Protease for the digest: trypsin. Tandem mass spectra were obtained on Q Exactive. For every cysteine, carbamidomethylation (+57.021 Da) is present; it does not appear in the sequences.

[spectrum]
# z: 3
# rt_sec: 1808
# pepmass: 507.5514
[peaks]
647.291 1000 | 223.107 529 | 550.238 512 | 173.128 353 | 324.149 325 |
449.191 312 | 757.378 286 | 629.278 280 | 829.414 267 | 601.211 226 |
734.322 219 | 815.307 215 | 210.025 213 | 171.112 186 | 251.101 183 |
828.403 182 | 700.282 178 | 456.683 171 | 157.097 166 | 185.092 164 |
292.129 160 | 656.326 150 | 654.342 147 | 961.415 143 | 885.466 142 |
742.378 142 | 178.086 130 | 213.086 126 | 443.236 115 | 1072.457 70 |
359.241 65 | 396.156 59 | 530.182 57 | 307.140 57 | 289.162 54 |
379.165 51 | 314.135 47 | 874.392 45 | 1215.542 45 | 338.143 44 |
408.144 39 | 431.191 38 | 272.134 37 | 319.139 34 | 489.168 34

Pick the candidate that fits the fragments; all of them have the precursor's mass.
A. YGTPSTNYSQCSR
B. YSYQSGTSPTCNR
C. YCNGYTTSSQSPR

Selected: B, YSYQSGTSPTCNR.

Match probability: 99%
Peaks accounted for: 157.10: int. SP-28 | 185.09: int. SP | 223.11: a2 | 251.10: b2 | 272.13: y2-17 | 289.16: y2 | 292.13: int. YQ | 324.15: y5^2 | 396.16: b3-18 | 449.19: y3 | 550.24: y4 | 629.28: y5-18 | 647.29: y5 | 734.32: y6 | 961.42: y9-18 | 1072.46: b10
Probably co-isolated: ASIDSYKTCHLAR, 3+, precursor 507.92. Ions: 359.24: y3 | 656.33: y5 | 757.38: y6 | 885.47: y7